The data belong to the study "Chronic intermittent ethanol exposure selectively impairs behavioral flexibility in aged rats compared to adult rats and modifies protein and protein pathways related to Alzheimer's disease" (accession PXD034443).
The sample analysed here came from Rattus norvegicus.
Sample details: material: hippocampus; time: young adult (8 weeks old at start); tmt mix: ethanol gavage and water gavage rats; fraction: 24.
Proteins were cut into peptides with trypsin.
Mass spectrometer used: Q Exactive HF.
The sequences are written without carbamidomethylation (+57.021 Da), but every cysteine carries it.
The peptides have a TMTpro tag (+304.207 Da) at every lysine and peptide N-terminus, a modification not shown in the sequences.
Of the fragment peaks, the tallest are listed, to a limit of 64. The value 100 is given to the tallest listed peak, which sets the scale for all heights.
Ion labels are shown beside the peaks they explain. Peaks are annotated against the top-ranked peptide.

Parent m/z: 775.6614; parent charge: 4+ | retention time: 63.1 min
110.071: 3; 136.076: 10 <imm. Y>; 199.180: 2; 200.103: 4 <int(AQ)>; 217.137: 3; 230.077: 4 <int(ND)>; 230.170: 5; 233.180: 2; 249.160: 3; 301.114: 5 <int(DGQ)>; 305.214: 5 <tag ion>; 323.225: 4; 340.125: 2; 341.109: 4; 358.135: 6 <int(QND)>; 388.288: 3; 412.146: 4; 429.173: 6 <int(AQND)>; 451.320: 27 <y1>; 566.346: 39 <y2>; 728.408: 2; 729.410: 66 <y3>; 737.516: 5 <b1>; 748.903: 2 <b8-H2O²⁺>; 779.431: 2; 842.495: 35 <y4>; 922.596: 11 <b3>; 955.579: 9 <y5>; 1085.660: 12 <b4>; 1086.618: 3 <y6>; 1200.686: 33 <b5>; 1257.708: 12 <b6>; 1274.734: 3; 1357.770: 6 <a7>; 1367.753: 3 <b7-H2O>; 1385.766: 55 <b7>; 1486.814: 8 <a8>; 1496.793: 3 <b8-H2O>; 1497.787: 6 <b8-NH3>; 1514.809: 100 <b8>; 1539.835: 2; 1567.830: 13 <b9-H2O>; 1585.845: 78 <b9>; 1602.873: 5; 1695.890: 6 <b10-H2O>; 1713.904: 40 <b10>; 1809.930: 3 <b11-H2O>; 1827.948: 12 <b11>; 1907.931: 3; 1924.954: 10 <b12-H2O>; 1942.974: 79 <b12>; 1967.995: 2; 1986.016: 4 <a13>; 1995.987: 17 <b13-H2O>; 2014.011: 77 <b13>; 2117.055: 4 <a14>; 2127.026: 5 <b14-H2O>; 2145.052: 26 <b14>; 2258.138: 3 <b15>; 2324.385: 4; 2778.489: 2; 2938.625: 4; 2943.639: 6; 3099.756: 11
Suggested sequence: KGQYDGQEAQNDAMILYDK, confident
Molecular formula: C117[13C]21H218N28[15N]6O43S
Monoisotopic mass: 3098.6164 Da
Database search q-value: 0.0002
Neutral mass: 3098.616 Da